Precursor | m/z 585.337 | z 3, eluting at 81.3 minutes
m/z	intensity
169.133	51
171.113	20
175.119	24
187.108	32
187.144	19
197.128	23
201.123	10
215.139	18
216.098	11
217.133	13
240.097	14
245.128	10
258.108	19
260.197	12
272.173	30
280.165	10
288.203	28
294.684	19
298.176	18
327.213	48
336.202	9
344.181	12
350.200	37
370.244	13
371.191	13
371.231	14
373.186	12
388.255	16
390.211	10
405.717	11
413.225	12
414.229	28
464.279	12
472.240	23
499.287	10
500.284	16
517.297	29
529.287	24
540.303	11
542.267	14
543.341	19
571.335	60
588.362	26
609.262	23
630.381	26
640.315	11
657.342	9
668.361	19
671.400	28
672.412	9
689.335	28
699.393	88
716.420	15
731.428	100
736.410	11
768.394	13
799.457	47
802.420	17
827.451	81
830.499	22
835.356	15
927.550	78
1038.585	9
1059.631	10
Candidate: AVRPFQQPVTLEQIK
P(correct): 99%
Elemental formula: C80H132N22O22
Calculated mass: 1752.9887 Da
Bond coverage: 11 of 14
Protein: EVE domain-containing protein (SPO3857, Q5LLR4)
Residues: 88-102
Protein's organism: Ruegeria pomeroyi
Observed mass: 1752.989 Da
Annotated peaks:
169.133 PV-28 internal
171.113 b2
187.144 TL-28 internal
197.128 PV internal
201.123 VT internal
215.139 TL internal
217.133 PF-28 internal
240.097 EQ-18 internal
245.128 PF internal
258.108 EQ internal
260.197 y2
280.165 PVT-18 internal
298.176 PVT internal
327.213 b3
344.181 TLE internal
350.200 b6(2+)
370.244 y3-18
371.191 LEQ internal
371.231 y3-17
373.186 PFQ internal
388.255 y3
405.717 b7-17(2+)
414.229 b7(2+)
464.279 y8(2+)
499.287 y4-18
517.297 y4
529.287 RPFQ internal
540.303 PVTLE internal
543.341 a5
571.335 b5
630.381 y5
668.361 PVTLEQ internal
671.400 a6
699.393 b6
731.428 y6
799.457 a7
827.451 b7
830.499 y7
927.550 y8
1038.585 y9-17
Likely interfering peptide: DVTGVKNPEGPADPLIVHPDIR [z=4] - y1 175.119, y2 288.203, b5 472.240, y4 500.284, y6 736.410, y9 1059.631

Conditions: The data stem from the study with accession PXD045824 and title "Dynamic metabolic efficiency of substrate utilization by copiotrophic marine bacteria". Organisms in this study: Alteromonas macleodii and Ruegeria pomeroyi DSS-3. Experimental condition: strain: DSS-3; material: cells; medium: glucose + acetate. Digestion was done with trypsin. Spectrometer: Orbitrap Fusion.